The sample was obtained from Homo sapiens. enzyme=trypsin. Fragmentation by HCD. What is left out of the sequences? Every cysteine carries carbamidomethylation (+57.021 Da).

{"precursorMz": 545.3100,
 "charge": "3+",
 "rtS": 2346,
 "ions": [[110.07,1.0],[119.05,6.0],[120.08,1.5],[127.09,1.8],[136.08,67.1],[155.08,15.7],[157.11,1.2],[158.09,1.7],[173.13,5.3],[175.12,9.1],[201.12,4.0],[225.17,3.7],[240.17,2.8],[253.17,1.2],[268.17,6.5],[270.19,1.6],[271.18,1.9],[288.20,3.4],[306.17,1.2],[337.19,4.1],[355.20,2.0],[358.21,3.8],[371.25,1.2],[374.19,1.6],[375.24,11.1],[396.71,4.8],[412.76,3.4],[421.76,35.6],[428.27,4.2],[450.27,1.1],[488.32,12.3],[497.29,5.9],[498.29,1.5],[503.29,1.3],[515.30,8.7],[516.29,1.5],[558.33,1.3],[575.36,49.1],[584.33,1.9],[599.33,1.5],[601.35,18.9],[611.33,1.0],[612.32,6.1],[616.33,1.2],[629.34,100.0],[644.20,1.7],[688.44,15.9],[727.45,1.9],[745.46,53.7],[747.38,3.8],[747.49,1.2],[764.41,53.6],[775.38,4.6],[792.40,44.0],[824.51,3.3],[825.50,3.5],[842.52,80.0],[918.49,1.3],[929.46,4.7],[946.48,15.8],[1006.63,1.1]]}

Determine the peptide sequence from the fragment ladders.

Precursor m/z 545.3100 at 3+ works out to 1632.908 Da neutral mass.

y series, C-terminal residue first, counted from water plus a proton (19.018):
y1 175.12: +156.10 = R
y2 288.20: +113.08 = L/I
y3 375.24: +87.04 = S
y4 488.32: +113.08 = L/I
y5 575.36: +87.04 = S
y6 688.44: +113.08 = L/I
y7 745.46: +57.02 = G
y8 842.52: +97.06 = P
From the final y ion to the whole peptide (MH+): 791.40 = an unread stretch

b ladder, read from the N-terminal end, beginning with a proton (1.007):
b2 270.19: +269.18 = a gap, perhaps L/I + R
b3 371.25: +101.06 = T
b4 428.27: +57.02 = G
b5 515.30: +87.03 = S
b6 629.34: +114.04 = N
b7 792.40: +163.06 = Y
b9 946.48: +154.08 = a gap, perhaps G + P

Reading, N- to C-terminus: [269.18 Da]TGSNYPGLSLSLR (unresolved stretches are given as masses). Each L may be isoleucine.

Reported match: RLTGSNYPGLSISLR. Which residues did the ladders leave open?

RL weighs 269.185, for the gap of 269.18.
Its calculated mass is 1632.895 Da, and the precursor gives 1632.908.

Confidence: confident
Ion assignments: 175.12 (y1), 288.20 (y2), 375.24 (y3), 488.32 (y4), 575.36 (y5), 688.44 (y6), 745.46 (y7), 842.52 (y8), 421.76 (y8²⁺), 503.29 (y9²⁺), 270.19 (b2), 371.25 (b3), 428.27 (b4), 515.30 (b5), 629.34 (b6), 792.40 (b7), 396.71 (b7²⁺), 946.48 (b9), 157.11 (y1-H2O), 158.09 (y1-NH3), 271.18 (y2-NH3), 358.21 (y3-NH3), 558.33 (y5-NH3), 727.45 (y7-H2O), 824.51 (y8-H2O), 412.76 (y8-H2O²⁺), 253.17 (b2-NH3), 127.09 (b2-NH3²⁺), 497.29 (b5-H2O), 611.33 (b6-H2O), 612.32 (b6-NH3), 306.17 (b6-H2O²⁺), 775.38 (b7-NH3), 929.46 (b9-NH3), 601.35 (a6), 764.41 (a7), 918.49 (a9), 155.08 (internal PG), 173.13 (internal LS-CO), 201.12 (internal LS), 268.17 (internal PGL), 355.20 (internal PGLS), 136.08 (immonium Y)